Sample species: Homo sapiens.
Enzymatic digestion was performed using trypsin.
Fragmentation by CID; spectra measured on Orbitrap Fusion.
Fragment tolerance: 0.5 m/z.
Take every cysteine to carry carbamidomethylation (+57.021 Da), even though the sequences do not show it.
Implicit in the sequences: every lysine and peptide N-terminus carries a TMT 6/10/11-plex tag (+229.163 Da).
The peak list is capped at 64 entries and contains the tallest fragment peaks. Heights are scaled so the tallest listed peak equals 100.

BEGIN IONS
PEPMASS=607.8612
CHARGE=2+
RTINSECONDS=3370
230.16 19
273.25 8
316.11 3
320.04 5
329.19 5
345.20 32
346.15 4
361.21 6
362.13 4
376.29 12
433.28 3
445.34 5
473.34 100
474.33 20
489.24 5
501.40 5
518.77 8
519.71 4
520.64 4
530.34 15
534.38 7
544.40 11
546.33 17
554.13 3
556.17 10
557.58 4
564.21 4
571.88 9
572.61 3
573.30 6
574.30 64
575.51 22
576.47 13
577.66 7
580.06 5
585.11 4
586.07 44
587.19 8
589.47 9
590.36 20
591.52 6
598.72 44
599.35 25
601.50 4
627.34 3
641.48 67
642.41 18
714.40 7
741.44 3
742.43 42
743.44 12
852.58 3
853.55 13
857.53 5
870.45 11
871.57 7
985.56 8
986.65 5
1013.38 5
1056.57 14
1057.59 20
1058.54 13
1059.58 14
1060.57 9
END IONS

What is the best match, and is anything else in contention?
DQTPAPK
How sure: 99%

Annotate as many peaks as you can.
473.34 is y2, 641.48 is y4, 574.30 is b3, 598.72 is prec-H2O^2+, 742.43 is y5, 345.20 is b1, 474.33 is y2 13C, 642.41 is y4 13C, 546.33 is a3, 853.55 is y6-NH3, 743.44 is y5 13C, 376.29 is y1, 870.45 is y6, 544.40 is y3, 556.17 is b3-H2O, 714.40 is a5, 871.57 is y6 13C, 445.34 is a2, 852.58 is y6-H2O

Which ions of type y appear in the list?
y1, y2, y3, y4, y5 and y6.

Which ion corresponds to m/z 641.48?
m/z 641.48 is assigned as y4, that is, the last 4 residues (PAPK), charge 1+.

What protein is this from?
Histone-lysine N-methyltransferase SETD2 (SETD2, Q9BYW2), residues 2049 to 2055.